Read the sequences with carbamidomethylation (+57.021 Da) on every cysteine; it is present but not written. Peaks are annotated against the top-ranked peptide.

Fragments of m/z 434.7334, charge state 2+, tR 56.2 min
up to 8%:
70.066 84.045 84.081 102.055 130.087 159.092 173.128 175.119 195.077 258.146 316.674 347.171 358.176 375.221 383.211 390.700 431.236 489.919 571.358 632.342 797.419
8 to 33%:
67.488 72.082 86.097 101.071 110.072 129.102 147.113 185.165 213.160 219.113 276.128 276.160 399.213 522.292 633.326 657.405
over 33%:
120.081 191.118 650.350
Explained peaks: 147.113 -> y1, 375.221 -> y3, 522.292 -> y4, 650.350 -> y5, 797.419 -> y6, 399.213 -> y6(2+), 219.113 -> b2, 347.171 -> b3, 129.102 -> y1-H2O, 130.087 -> y1-NH3, 258.146 -> y2-H2O, 632.342 -> y5-H2O, 633.326 -> y5-NH3, 316.674 -> y5-H2O(2+), 390.700 -> y6-NH3(2+), 191.118 -> a2, 72.082 -> imm V, 84.045 -> imm E-H2O, 84.081 -> imm K-NH3, 101.071 -> imm Q, 102.055 -> imm E, 120.081 -> imm F
Top candidate: AFQFVEK
Assignment confidence: 0.99
Modified residues: none
Elemental formula: C42H61N9O11
Theoretical neutral mass: 867.4491 Da
Explained intensity: 75%
Cleavages seen: 5 of 6
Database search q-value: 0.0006
Observed mass: 867.452 Da

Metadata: Species in the dataset: Caenorhabditis briggsae and Pristionchus pacificus. Sample conditions: material: whole animals (gravid adults); genotype: wild type; treatment: IgG control (rabbit IgG); time: adult; extract: immunoprecipitation. The proteins were cleaved with trypsin. The instrument in this experiment was Q Exactive Plus; ions were fragmented by HCD.